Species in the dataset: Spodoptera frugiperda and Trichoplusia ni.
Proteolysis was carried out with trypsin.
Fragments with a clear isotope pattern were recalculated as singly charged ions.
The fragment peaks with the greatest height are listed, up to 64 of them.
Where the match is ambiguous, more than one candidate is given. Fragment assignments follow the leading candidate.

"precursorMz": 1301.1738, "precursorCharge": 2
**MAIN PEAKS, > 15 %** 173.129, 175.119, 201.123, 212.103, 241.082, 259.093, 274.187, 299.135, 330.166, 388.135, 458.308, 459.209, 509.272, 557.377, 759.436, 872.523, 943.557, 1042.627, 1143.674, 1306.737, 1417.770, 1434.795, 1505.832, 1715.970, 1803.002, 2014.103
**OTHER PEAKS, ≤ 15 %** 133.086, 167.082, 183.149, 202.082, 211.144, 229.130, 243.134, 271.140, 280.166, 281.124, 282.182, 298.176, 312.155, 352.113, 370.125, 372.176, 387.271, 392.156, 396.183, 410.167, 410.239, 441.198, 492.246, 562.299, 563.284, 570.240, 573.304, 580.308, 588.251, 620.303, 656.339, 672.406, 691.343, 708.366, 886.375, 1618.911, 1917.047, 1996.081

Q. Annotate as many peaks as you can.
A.
175.119 y1
274.187 y2
387.271 y3
458.308 y4
557.377 y5
672.406 y6
759.436 y7
872.523 y8
943.557 y9
1042.627 y10
1143.674 y11
1306.737 y12
1434.795 y13
1505.832 y14
1618.911 y15
1715.970 y16
1803.002 y17
1917.047 y18
2014.103 y19
201.123 b2
330.166 b3
459.209 b4
588.251 b5
886.375 b8
1417.770 y13-NH3
1996.081 y19-H2O
312.155 b3-H2O
441.198 b4-H2O
570.240 b5-H2O
173.129 a2
183.149 internal-PL-CO
202.082 internal-NS
211.144 internal-PL
212.103 internal-PN
241.082 internal-EE-H2O
243.134 internal-LE
259.093 internal-EE
280.166 internal-SPL-H2O
281.124 internal-PNS-H2O
282.182 internal-PLA
298.176 internal-SPL
299.135 internal-PNS
370.125 internal-EEE-H2O
372.176 internal-LEE
388.135 internal-EEE
410.239 internal-PLAQ
492.246 internal-QYTV
509.272 internal-PNSPL
573.304 internal-PLAQY
580.308 internal-PNSPLA

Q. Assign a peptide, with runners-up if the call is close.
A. SLEEEPNSPLAQYTVALSDVALVR 99%

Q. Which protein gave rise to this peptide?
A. Eukaryotic translation initiation factor 3 subunit A (LOC118274470, A0A9R0DT39, Spodoptera frugiperda), residues 415 to 438; it is shared, with other genes numbering 2.

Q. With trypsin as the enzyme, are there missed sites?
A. Zero.